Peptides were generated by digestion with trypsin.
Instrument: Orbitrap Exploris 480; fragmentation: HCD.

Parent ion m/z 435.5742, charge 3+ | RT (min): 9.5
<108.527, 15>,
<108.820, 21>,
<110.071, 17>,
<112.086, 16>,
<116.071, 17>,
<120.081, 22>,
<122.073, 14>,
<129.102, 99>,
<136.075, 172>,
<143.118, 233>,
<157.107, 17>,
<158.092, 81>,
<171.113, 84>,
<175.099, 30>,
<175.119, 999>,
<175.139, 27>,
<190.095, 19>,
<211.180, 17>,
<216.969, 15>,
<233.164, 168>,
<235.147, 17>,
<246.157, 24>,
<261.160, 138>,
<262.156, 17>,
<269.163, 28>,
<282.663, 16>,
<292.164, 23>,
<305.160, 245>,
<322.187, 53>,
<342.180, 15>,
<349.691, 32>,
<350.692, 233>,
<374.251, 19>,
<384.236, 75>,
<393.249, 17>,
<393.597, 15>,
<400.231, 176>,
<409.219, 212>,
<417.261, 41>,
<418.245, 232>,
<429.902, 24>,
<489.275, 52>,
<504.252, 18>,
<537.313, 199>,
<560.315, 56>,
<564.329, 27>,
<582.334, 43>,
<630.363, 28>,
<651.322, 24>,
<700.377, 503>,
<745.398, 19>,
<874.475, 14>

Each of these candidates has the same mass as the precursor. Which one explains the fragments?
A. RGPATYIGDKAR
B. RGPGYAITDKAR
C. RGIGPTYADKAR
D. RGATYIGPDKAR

Pick C, RGIGPTYADKAR.

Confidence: very high
Assignments: 112.086 imm(R-NH3); 136.075 imm(Y); 157.107 y1-H2O; 158.092 y1-NH3; 175.119 y1; 246.157 y2; 282.663 b6-H2O++; 374.251 y3; 384.236 b4; 429.902 p-NH3+++; 489.275 y4; 560.315 y5; 564.329 b6-H2O; 582.334 b6; 745.398 b7